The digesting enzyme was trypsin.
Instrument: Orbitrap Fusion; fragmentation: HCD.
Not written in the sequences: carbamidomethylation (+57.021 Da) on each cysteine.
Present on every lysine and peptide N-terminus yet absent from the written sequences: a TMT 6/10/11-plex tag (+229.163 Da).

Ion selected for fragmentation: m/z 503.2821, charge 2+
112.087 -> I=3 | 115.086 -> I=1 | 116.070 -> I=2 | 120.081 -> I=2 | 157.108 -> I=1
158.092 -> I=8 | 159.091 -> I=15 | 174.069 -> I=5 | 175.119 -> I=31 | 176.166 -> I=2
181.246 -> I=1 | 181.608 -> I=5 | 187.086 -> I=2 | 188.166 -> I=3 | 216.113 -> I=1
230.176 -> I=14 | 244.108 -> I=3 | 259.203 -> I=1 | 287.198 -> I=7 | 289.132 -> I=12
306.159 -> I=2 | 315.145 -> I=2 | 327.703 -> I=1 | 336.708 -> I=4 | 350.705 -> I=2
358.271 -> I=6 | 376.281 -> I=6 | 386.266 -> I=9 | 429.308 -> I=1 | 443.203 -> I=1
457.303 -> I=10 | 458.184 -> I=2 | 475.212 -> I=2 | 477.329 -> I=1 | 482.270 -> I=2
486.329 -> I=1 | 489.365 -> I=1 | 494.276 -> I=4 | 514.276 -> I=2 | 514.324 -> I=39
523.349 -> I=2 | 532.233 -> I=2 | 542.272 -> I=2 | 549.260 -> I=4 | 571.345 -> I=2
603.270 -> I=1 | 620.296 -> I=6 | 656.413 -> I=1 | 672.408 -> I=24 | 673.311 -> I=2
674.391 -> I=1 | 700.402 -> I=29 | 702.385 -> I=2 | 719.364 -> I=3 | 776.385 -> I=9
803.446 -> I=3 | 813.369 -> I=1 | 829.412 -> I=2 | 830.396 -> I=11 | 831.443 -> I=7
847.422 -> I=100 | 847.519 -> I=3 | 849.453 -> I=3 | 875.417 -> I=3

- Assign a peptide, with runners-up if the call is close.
  GVAGWMR [almost certain, 99%]

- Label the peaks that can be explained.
  514.324 b(4); 175.119 y(1); 700.402 b(5); 672.408 a(5); 159.091 imm W; 289.132 y(2)-NH3; 457.303 b(3); 386.266 b(2); 158.092 y(1)-NH3; 831.443 b(6); 620.296 y(5); 358.271 a(2); 494.276 precursor-H2O 2+; 549.260 y(4); 803.446 a(6); 244.108 int(GW); 719.364 y(6); 112.087 imm R-NH3; 475.212 y(3)-NH3; 315.145 int(AGW); 306.159 y(2); 532.233 y(4)-NH3; 429.308 a(3); 157.108 y(1)-H2O; 216.113 int(GW-CO); 486.329 a(4); 603.270 y(5)-NH3

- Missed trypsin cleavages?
  None present.

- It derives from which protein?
  D-mannonate oxidoreductase (uxuB, P39160), residues 402 to 408 (not unique: other genes encoding it, 2).